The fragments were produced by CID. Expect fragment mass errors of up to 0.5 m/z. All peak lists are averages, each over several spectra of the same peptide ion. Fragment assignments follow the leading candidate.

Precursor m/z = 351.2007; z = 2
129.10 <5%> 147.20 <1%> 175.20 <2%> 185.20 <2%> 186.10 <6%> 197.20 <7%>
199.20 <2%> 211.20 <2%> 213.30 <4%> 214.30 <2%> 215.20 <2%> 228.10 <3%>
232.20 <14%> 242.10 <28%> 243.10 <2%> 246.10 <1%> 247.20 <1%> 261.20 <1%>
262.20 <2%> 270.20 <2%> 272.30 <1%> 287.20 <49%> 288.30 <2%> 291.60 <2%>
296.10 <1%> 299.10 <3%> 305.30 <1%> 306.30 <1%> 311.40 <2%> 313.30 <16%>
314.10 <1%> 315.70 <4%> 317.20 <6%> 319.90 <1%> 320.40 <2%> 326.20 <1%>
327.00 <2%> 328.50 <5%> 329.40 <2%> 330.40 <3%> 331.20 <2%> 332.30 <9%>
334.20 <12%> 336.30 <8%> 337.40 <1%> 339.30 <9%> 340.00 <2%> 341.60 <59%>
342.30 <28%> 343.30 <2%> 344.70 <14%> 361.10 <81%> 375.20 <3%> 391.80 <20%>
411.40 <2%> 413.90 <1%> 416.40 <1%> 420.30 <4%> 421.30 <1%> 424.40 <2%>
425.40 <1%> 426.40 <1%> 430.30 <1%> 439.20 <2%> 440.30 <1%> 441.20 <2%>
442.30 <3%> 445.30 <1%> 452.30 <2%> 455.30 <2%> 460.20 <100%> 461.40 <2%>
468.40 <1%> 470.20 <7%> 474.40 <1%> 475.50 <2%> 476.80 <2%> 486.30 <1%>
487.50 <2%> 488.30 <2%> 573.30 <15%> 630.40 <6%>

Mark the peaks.
129.10 = b2, 175.20 = y1, 232.20 = y2, 242.10 = b3, 287.20 = y5^2, 342.30 = precursor-H2O^2, 361.10 = y3, 452.30 = b5-H2O, 460.20 = y4, 461.40 = y4+i, 470.20 = b5, 573.30 = y5, 630.40 = y6

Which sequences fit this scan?
AGLVEGR, probability 0.99